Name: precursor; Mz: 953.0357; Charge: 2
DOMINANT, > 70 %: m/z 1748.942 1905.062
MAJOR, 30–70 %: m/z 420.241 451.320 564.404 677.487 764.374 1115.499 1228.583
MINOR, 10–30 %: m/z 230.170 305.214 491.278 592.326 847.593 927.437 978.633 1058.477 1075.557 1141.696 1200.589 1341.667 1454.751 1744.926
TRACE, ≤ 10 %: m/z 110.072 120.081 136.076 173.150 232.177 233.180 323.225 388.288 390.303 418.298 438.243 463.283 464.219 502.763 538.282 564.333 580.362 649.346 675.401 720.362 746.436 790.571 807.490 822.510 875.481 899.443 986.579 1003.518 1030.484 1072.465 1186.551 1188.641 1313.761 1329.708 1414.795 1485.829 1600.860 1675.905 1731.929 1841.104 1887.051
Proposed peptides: {"[+304.2071]-DATGDYMGIILK[+304.2071]": 0.99}
Chemical formula: C73[13C]14H143N15[15N]4O25S; Monoisotopic mass: 1904.0574 Da; Precursor error: -0.3 ppm; Share of listed intensity explained: 71%; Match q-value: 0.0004; Taxon: Python bivittatus; Observed mass: 1904.057 Da; Order not fixed by the main ion series: none
Peak identities: 451.320 -> y1+, 564.404 -> y2+, 677.487 -> y3+, 790.571 -> y4+, 847.593 -> y5+, 978.633 -> y6+, 1141.696 -> y7+, 1414.795 -> y10+, 1485.829 -> y11+, 420.241 -> b1+, 491.278 -> b2+, 592.326 -> b3+, 649.346 -> b4+, 764.374 -> b5+, 927.437 -> b6+, 1058.477 -> b7+, 1115.499 -> b8+, 1228.583 -> b9+, 1341.667 -> b10+, 1454.751 -> b11+, 463.283 -> a2+, 564.333 -> a3+, 899.443 -> a6+, 1030.484 -> a7+, 1200.589 -> a9+, 1905.062 -> p+, 136.076 -> Y immonium, 305.214 -> cleaved tag

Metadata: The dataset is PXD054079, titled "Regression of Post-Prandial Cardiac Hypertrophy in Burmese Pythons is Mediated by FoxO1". Material from Python bivittatus was analysed. Conditions of this sample: material: heart ventricle tissue; mixed: pooled feeding timepoints (TMT multiplex). Digestion: trypsin. Spectra were acquired on Q Exactive HF-X. Fragment m/z values are singly charged equivalents where a charge could be assigned, and as recorded otherwise.